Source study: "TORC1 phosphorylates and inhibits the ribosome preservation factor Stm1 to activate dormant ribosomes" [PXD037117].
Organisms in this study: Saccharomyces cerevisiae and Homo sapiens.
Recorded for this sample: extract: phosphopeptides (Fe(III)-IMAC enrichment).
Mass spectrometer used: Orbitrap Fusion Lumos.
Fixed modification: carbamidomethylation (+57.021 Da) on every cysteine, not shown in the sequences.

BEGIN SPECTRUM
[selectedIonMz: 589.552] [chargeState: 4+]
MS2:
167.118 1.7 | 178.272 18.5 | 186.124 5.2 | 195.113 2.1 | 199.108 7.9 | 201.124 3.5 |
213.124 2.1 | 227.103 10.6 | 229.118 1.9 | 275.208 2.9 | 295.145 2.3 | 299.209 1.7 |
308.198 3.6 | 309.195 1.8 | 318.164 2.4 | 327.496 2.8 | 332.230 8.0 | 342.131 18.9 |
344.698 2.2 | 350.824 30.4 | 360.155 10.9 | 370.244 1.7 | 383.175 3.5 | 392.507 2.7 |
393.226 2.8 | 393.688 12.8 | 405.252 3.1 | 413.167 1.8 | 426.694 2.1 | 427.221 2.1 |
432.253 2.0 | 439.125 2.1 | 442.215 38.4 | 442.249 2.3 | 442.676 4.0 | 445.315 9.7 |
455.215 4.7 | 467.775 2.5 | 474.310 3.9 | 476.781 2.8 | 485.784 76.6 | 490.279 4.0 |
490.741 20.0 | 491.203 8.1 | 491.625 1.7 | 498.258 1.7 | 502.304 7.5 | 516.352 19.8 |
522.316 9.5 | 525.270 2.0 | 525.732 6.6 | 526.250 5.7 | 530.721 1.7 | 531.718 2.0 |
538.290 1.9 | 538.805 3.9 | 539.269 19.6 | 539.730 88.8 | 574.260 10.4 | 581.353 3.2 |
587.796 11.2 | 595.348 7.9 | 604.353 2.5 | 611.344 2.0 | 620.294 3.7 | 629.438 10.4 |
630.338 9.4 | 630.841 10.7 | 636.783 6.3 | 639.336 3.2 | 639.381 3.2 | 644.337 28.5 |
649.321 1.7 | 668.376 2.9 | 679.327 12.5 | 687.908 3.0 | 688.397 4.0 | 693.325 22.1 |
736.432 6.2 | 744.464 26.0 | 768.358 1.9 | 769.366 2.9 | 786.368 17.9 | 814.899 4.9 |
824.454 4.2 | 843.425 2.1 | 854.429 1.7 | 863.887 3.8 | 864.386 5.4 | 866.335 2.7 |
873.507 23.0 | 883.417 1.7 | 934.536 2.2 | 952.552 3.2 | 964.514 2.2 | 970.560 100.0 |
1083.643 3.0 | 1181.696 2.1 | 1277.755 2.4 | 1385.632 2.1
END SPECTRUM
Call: KGPRT(ph)PS(ph)PPPPIPEDIALGKK [99%]
Explained intensity: 78% | Stretches of unproven order: K1-G2, P3-T5, P6-S7
Peak assignments: 275.208 -> y2 +KK | 332.230 -> y3 +G | 445.315 -> y4 +L | 516.352 -> y5 +A | 629.438 -> y6 +I | 744.464 -> y7 +D | 873.507 -> y8 +E | 970.560 -> y9 +P | 485.784 -> y9 2+ | 1083.643 -> y10 +I | 1277.755 -> y12 +PP | 639.381 -> y12 2+ | 687.908 -> y13 2+ +P | 736.432 -> y14 2+ +P | 186.124 -> b2 +KG | 620.294 -> b5 +PRT(ph) | 442.676 -> b7 2+ +PS(ph) | 491.203 -> b8 2+ +P | 539.730 -> b9 2+ +P | 360.155 -> b9 3+ | 392.507 -> b10 3+ +P | 636.783 -> b11 2+ +P | 1385.632 -> b12 +I | 693.325 -> b12 2+ | 863.887 -> b15 2+ +PED | 952.552 -> y9-H2O | 476.781 -> y9-H2O 2+ | 522.316 -> b5-H3PO4 | 786.368 -> b7-H3PO4 | 866.335 -> b7-H2O | 393.688 -> b7-H3PO4 2+ | 883.417 -> b8-H3PO4 | 442.215 -> b8-H3PO4 2+ | 490.741 -> b9-H3PO4 2+ | 530.721 -> b9-H2O 2+ | 539.269 -> b10-H3PO4 2+ | 587.796 -> b11-H3PO4 2+ | 644.337 -> b12-H3PO4 2+ | 814.899 -> b15-H3PO4 2+ | 167.118 -> int PP-CO | 195.113 -> int PP | 199.108 -> int PE-CO | 201.124 -> int DI-CO | 227.103 -> int PE | 229.118 -> int DI | 299.209 -> int LGK | 308.198 -> int PPI | 342.131 -> int PED | 370.244 -> int ALGK | 405.252 -> int PPPI | 455.215 -> int IPED | 502.304 -> int PPPPI | 526.250 -> int PEDIA | 639.336 -> int PEDIAL | 649.321 -> int PPIPED | 864.386 -> b15 2+ 13C